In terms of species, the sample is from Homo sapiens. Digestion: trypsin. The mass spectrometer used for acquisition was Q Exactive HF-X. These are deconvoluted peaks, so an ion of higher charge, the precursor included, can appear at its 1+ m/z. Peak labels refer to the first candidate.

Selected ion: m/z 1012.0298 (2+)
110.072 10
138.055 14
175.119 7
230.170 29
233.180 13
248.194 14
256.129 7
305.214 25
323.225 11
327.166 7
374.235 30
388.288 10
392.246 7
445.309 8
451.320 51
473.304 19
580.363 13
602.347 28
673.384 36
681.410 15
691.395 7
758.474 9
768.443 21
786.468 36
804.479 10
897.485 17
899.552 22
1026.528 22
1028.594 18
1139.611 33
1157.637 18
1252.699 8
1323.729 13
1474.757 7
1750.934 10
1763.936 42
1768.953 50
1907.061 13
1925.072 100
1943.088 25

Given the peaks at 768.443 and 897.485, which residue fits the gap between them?
Subtraction gives 129.042, which matches the residue mass of glutamate (E) (129.043).

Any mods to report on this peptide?
Yes, record a TMTpro tag on the N-terminus, phosphorylation on S1 and a TMTpro tag on K12.

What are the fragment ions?
ion	m/z
tag ion	305.21
y1	451.32
b2-H3PO4	473.30
y2	580.36
b3-H3PO4	602.35
b4-H3PO4	673.38
y3	681.41
y4	768.44
b5-H3PO4	786.47
y5	897.49
b6-H3PO4	899.55
y6	1026.53
b7-H3PO4	1028.59
y7	1139.61
b8-H3PO4	1157.64
y8	1252.70
y9	1323.73
b11-H3PO4	1474.76

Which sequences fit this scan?
#1 (+304.21)-S(+79.97)VEAILEESTEK(+304.21) | 99%

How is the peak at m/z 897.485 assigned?
m/z 897.485 is assigned as y5, that is, the last 5 residues (ESTEK), charge 1+.